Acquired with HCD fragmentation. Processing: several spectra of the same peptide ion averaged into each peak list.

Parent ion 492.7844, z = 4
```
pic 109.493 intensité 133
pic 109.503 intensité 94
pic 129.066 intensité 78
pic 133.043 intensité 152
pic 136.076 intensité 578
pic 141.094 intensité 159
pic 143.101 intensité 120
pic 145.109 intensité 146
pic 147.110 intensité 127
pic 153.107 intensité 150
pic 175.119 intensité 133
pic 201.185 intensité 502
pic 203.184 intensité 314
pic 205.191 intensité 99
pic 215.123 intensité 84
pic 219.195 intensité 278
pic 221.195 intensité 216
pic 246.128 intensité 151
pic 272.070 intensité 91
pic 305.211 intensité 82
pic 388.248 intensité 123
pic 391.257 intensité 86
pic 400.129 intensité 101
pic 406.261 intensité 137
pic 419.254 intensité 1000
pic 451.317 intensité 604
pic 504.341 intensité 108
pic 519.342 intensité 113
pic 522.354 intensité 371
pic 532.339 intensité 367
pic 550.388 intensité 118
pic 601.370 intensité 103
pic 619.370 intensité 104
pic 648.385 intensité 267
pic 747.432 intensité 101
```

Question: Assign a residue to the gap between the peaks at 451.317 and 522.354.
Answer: Gap of 71.037 observed, consistent with residue mass 71.037 for alanine (A).

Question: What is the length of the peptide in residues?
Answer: 12 residues.

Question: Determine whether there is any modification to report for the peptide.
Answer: Yes. To be listed: an iTRAQ 8-plex tag on the N-terminus, carbamidomethylation on C6 and an iTRAQ 8-plex tag on K12.

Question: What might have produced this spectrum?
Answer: {"[iTRAQ8plex]-NLSQQC[Carbamidomethyl]LNALAK[iTRAQ8plex]": "high, 99%"}

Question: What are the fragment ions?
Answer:
  133.043 C(cam) immonium
  305.211 tag ion
  391.257 a1
  419.254 b1
  451.317 y1
  504.341 a2
  522.354 y2
  532.339 b2
  619.370 b3
  747.432 b4

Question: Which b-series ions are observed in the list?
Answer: b1, b2, b3 and b4.